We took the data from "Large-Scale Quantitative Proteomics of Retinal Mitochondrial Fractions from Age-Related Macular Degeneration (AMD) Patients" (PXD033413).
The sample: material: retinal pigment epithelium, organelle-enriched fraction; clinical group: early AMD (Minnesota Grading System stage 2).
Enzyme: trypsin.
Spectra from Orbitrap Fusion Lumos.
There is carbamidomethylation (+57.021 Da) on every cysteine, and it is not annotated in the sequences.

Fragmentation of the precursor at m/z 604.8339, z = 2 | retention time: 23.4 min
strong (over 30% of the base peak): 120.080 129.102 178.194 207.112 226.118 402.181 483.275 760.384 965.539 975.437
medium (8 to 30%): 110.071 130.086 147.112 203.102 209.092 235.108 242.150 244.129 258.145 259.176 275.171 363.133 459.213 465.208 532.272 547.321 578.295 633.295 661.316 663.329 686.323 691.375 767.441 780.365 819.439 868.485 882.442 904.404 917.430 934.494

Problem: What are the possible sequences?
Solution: DKPTHEILQK - 0.99

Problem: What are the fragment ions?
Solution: 147.11: y(1), 275.17: y(2), 767.44: y(6), 868.49: y(7), 965.54: y(8), 483.28: y(8)^2, 547.32: y(9)^2, 244.13: b(2), 934.49: b(8), 129.10: y(1)-H2O, 130.09: y(1)-NH3, 258.15: y(2)-NH3, 226.12: b(2)-H2O, 465.21: int(PTHE), 578.30: int(PTHEI), 691.38: int(PTHEIL), 110.07: immonium H